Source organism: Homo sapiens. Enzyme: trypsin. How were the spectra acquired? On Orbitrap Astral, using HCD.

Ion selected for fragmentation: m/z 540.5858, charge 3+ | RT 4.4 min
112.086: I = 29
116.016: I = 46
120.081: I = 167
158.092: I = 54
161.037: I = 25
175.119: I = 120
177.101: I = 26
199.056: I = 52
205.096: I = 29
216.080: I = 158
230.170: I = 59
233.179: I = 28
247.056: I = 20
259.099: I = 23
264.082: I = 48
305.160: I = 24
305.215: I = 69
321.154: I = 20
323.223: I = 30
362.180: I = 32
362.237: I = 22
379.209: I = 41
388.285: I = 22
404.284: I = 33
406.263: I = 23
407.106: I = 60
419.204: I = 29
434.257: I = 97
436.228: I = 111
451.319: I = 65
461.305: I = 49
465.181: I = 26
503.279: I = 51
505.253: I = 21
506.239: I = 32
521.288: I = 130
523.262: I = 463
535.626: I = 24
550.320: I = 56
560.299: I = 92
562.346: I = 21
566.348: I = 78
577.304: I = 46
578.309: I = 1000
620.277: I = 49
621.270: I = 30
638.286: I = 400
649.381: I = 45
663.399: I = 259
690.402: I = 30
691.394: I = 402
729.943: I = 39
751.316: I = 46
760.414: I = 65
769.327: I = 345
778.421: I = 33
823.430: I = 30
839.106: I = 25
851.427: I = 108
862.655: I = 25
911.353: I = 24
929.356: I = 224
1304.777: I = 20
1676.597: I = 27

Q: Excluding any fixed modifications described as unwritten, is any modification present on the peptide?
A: Yes, it has a TMTpro tag on the N-terminus and carbamidomethylation on C5.

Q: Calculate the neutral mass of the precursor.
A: Multiplying (m/z − 1.00728) by 3 gives a neutral mass of 1618.736 Da.

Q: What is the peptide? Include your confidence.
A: (tmtpro)-ESGIC(cam)MDSGGFR
Probability correct: 0.99

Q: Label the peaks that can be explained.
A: 112.086 [immonium R-17], 120.081 [immonium F], 158.092 [y(1)-17], 175.119 [y(1)], 177.101 [internal GF-28], 205.096 [internal GF], 305.160 [y(2)-17], 305.215 [tag ion], 362.180 [y(3)-17], 379.209 [y(3)], 406.263 [a(1)], 407.106 [internal C(cam)MD], 419.204 [y(4)-17], 434.257 [b(1)], 436.228 [y(4)], 465.181 [y(8)^2], 503.279 [b(2)-18], 505.253 [y(5)-18], 506.239 [y(5)-17], 521.288 [b(2)], 523.262 [y(5)], 550.320 [a(3)], 560.299 [b(3)-18], 578.309 [b(3)], 620.277 [y(6)-18], 638.286 [y(6)], 663.399 [a(4)], 691.394 [b(4)], 751.316 [y(7)-18], 769.327 [y(7)], 823.430 [a(5)], 851.427 [b(5)], 911.353 [y(8)-18], 929.356 [y(8)]